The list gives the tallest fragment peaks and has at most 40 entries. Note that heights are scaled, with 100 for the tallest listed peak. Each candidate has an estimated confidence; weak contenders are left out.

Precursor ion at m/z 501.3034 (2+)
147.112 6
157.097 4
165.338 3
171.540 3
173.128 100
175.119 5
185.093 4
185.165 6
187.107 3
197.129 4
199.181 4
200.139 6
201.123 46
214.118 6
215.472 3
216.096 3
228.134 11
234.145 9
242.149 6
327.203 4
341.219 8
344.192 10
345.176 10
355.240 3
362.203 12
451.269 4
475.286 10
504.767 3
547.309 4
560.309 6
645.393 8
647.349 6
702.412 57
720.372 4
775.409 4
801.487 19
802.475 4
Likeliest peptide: SLVGGLLQSK [firm, 99%]
Modifications: none | Theoretical neutral mass: 1000.5917 Da | Precursor error: +0.6 ppm | Explained intensity: 81% | Bond coverage: 7 of 9 | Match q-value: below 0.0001 | Protein's organism: Homo sapiens
Matched peaks:
y1: 147.112
int(VG): 157.097
a2: 173.128
b2: 201.123
int(VGG): 214.118
int(QS): 216.096
int(GGL): 228.134
y2: 234.145
int(LQ): 242.149
int(LVGG): 327.203
int(GGLL): 341.219
y3-H2O: 344.192
y3-NH3: 345.176
y3: 362.203
y4: 475.286
y6: 645.393
y7: 702.412
y8: 801.487

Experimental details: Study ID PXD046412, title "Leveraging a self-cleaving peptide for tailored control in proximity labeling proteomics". Organism(s): Homo sapiens. Sample details: material: cells; extract: streptavidin pull-down of biotinylated proteins. The digesting enzyme was trypsin. Measured on Q Exactive HF. Fragment m/z values are singly charged equivalents where a charge could be assigned, and as recorded otherwise.